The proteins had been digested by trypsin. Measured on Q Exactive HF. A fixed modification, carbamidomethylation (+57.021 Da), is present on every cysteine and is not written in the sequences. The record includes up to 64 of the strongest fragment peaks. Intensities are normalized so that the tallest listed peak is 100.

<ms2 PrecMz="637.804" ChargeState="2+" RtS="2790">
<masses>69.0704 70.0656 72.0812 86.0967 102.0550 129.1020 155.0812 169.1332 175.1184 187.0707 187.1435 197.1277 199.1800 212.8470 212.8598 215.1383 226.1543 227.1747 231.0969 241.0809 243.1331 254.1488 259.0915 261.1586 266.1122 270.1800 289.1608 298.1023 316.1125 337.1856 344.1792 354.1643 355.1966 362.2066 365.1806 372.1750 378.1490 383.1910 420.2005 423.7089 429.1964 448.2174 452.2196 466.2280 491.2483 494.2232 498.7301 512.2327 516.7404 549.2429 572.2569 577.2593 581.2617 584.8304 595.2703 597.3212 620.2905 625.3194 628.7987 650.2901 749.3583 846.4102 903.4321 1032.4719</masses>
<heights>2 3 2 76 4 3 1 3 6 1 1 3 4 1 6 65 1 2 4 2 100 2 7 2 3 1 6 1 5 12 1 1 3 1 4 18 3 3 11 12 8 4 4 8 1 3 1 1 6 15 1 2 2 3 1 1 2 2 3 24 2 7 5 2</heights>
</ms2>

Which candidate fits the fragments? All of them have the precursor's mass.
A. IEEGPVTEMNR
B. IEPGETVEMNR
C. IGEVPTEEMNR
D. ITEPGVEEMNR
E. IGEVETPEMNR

A, sequence IEEGPVTEMNR.

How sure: firm
Explained peaks:
b2 243.1331
imm. L/I 86.0967
a2 215.1383
y5 650.2901
b3 372.1750
y4 549.2429
y7++ 423.7089
y3 420.2005
b4 429.1964
EE internal 259.0915
y7 846.4102
y2 289.1608
y9++ 516.7404
y1 175.1184
y8 903.4321
EEG internal 316.1125
imm. E 102.0550
y8++ 452.2196
TE internal 231.0969
imm. P 70.0656
PV-CO internal 169.1332
GPVT internal 355.1966
p-H2O++ 628.7987
EGPV internal 383.1910
PV internal 197.1277
y10++ 581.2617
imm. V 72.0812
GPV internal 254.1488
y6 749.3583
b6 625.3194
y9 1032.4719
EE-H2O internal 241.0809
EG internal 187.0707
a3 344.1792
GP internal 155.0812
a6 597.3212
EEG-H2O internal 298.1023
y10-H2O++ 572.2569
b3-H2O 354.1643